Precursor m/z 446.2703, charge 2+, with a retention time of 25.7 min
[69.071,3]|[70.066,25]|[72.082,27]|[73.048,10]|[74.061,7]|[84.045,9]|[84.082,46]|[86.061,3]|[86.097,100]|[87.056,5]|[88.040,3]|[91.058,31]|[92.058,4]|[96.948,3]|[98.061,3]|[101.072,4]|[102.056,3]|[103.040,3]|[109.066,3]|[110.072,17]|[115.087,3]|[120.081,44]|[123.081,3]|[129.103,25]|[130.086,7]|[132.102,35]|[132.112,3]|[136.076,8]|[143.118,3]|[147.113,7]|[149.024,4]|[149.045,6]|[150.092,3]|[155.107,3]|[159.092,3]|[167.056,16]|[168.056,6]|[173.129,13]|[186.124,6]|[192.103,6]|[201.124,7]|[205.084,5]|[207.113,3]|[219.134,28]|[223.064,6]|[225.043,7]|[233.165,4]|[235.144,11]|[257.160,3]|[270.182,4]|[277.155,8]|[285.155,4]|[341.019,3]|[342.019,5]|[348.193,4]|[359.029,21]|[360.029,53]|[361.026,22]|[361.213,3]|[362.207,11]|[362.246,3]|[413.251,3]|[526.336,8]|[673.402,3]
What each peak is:
132.102	y_1
219.134	y_2
257.160	b_2
413.251	b_4
526.336	b_5
673.402	b_6
201.124	y_2-H2O
348.193	y_3-H2O
270.182	int GVL
285.155	int QGV
72.082	imm(V)
84.045	imm(Q-NH3)
84.082	imm(K-NH3)
86.097	imm(L/I)
101.072	imm(Q)
120.081	imm(F)
Interpretation: KQGVLFSL (0.95)
Formula: C42H70N10O11
Calculated mass: 890.5226 Da
Explained intensity: 44%
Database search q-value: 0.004
Termini: one end was not made by the enzyme
Residues whose order the peaks leave open: K1-Q2, G3-V4

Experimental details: The specimen is from Nitrospira moscoviensis. Sample details: strain: M-1; genome: NZ_CP011801.1; material: cells; medium: NOB mineral salts medium with nitrite; setting: membrane bioreactor, steady state; extract: membrane protein fraction (DDM solubilised). The digesting enzyme was trypsin. Instrument: Q Exactive.